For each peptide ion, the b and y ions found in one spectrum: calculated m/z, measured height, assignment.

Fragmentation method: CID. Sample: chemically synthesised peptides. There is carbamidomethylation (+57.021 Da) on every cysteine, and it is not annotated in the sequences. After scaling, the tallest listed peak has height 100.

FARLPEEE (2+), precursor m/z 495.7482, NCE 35
148.060	14	y1
219.113	9	b2
277.103	12	y2
293.179	2	b5^2
357.700	6	b6^2
375.214	17	b3
386.695	2	y6^2
406.146	4	y3
422.214	100	y7^2
488.298	47	b4
503.198	20	y4
585.351	8	b5
616.282	11	y5
714.393	62	b6
772.384	26	y6
843.436	73	b7

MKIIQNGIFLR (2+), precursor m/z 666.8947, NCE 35
260.143	26	b2
288.203	11	y2
307.688	4	b5^2
373.227	44	b3
424.243	22	y7^2
435.271	30	y3
480.785	4	y8^2
486.311	59	b4
523.297	7	b9^2
537.327	15	y9^2
548.355	7	y4
579.839	22	b10^2
601.374	44	y10^2
605.377	33	y5
614.369	19	b5
719.420	41	y6
728.412	7	b6
847.478	74	y7
898.518	15	b8
960.562	100	y8
1045.586	11	b9
1073.647	89	y9
1158.670	19	b10

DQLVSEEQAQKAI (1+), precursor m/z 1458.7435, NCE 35
456.245	8	b4
459.293	2	y4
530.330	5	y5
543.277	3	b5
658.388	5	y6
672.320	3	b6
787.431	15	y7
801.362	19	b7
916.473	7	y8
929.421	12	b8
1000.458	41	b9
1003.505	27	y9
1102.574	3	y10
1128.517	22	b10
1215.658	5	y11
1256.612	3	b11
1327.649	100	b12
1343.717	8	y12

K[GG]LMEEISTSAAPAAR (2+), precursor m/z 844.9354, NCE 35
246.156	3	y2
317.193	4	y3
322.180	1	y7^2
356.229	25	b2
414.246	99	y4
416.220	4	y9^2
473.239	5	b7^2
485.283	52	y5
487.270	27	b3
523.763	3	b8^2
537.283	10	y11^2
556.320	32	y6
567.279	4	b9^2
601.804	7	y12^2
602.798	9	b10^2
616.312	24	b4
638.316	7	b11^2
643.352	52	y7
667.324	5	y13^2
722.361	13	b13^2
723.867	14	y14^2
744.400	54	y8
745.355	50	b5
831.432	96	y9
858.439	51	b6
944.516	57	y10
945.471	36	b7
1046.519	25	b8
1073.559	38	y11
1133.551	24	b9
1202.601	51	y12
1204.588	37	b10
1275.625	100	b11
1333.642	58	y13
1372.678	3	b12
1443.715	3	b13
1446.726	2	y14
1514.752	7	b14

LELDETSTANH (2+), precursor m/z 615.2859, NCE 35
243.134	50	b2
270.120	4	y2
341.157	11	y3
356.218	11	b3
442.204	15	y4
471.245	24	b4
494.223	31	y9^2
529.237	33	y5
558.744	17	y10^2
600.288	29	b5
630.284	40	y6
701.335	12	b6
759.327	21	y7
788.367	5	b7
874.354	46	y8
889.415	4	b8
960.452	3	b9
987.438	100	y9
1074.495	2	b10
1116.480	2	y10

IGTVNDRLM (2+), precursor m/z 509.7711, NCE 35
150.058	2	y1
171.113	5	b2
263.142	5	y2
272.160	9	b3
371.229	5	b4
374.195	5	y6^2
419.243	9	y3
424.718	19	y7^2
435.246	16	b8^2
453.229	9	y8^2
485.272	2	b5
534.270	16	y4
600.299	2	b6
648.313	100	y5
747.382	28	y6
756.400	12	b7
848.429	19	y7
869.484	16	b8
905.451	23	y8

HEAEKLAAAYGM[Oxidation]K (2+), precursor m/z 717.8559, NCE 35
267.109	20	b2
294.148	2	y2
338.146	5	b3
351.170	9	y3
425.725	2	b8^2
461.243	3	b9^2
467.188	16	b4
514.233	17	y4
542.775	2	b10^2
549.287	2	y10^2
571.285	4	b11^2
585.270	20	y5
595.283	16	b5
644.803	8	b12^2
649.326	22	y12^2
656.307	24	y6
708.367	100	b6
727.344	14	y7
779.405	17	b7
840.428	20	y8
850.442	13	b8
921.479	24	b9
968.523	15	y9
1084.542	16	b10
1097.566	11	y10
1141.564	6	b11
1168.603	45	y11
1288.599	3	b12
1297.646	6	y12

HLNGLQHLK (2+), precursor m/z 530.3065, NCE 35
251.150	46	b2
260.197	6	y2
348.214	2	y6^2
365.193	4	b3
397.256	8	y3
400.712	48	b7^2
422.215	4	b4
457.254	31	b8^2
461.777	12	y8^2
638.398	2	y5
663.357	20	b6
695.420	19	y6
800.416	18	b7
809.463	100	y7
913.500	18	b8
922.547	21	y8

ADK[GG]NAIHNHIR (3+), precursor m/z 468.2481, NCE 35
175.119	3	y1
187.071	4	b2
270.156	2	y4^2
272.130	1	b4^2
288.203	3	y2
338.686	16	y5^2
395.228	8	y6^2
425.262	10	y3
429.209	11	b3
430.746	100	y7^2
432.720	8	b7^2
487.768	30	y8^2
489.741	2	b8^2
539.305	12	y4
543.252	2	b4
558.271	4	b9^2
608.837	44	y9^2
614.289	6	b5
666.350	12	y10^2
676.364	8	y5
727.373	4	b6
789.448	1	y6

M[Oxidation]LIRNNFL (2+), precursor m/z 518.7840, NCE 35
261.127	7	b2
279.170	7	y2
374.211	11	b3
379.703	19	b6^2
388.724	4	y6^2
393.213	2	y3
445.266	9	y7^2
453.237	100	b7^2
507.256	3	y4
530.312	4	b4
644.355	3	b5
663.357	13	y5
758.398	18	b6
776.441	12	y6
889.525	2	y7
905.466	9	b7

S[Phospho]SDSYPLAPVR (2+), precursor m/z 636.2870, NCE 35
326.711	1	y6^2
370.065	2	b3
371.240	51	y3
408.242	4	y7^2
442.277	16	y4
457.097	4	b4
552.788	2	y10^2
555.361	7	y5
620.160	15	b5
652.414	100	y6
717.213	1	b6
815.477	9	y7
830.297	7	b7
901.334	8	b8
902.509	7	y8
998.387	2	b9
1017.536	1	y9
1097.455	3	b10

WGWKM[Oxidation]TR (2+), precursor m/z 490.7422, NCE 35
175.119	4	y1
244.108	100	b2
276.167	11	y2
369.192	25	y5^2
397.703	32	y6^2
423.202	32	y3
430.187	18	b3
551.297	43	y4
737.376	21	y5
794.398	25	y6
806.365	7	b6